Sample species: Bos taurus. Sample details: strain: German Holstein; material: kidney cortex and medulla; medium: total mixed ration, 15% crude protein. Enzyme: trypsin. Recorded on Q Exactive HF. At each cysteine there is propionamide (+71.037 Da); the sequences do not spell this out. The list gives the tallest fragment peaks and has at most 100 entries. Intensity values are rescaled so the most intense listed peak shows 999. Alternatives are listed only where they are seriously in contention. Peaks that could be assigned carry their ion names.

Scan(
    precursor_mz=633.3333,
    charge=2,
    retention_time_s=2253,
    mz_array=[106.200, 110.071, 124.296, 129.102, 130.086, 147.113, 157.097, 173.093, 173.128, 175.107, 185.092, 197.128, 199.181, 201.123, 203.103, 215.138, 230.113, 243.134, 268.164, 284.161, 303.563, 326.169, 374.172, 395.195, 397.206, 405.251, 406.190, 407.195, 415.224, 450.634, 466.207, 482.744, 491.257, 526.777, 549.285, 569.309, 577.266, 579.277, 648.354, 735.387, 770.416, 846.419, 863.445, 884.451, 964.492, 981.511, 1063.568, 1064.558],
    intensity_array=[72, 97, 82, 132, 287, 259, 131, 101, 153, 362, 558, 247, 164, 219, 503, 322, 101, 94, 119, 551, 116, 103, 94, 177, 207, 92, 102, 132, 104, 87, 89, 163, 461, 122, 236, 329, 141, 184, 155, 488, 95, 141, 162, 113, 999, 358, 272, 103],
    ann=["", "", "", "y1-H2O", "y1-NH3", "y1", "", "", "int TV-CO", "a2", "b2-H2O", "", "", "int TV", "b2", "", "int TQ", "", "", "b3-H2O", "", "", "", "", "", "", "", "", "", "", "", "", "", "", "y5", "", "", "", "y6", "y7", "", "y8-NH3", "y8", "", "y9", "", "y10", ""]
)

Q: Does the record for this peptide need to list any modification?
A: Modifications to report: none.

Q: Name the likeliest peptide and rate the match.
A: TTVTQSVSDSLK
Match probability: 0.99

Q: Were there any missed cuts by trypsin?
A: The peptide contains none.

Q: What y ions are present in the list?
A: y1, y5, y6, y7, y8, y9 and y10.

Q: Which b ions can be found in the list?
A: b2.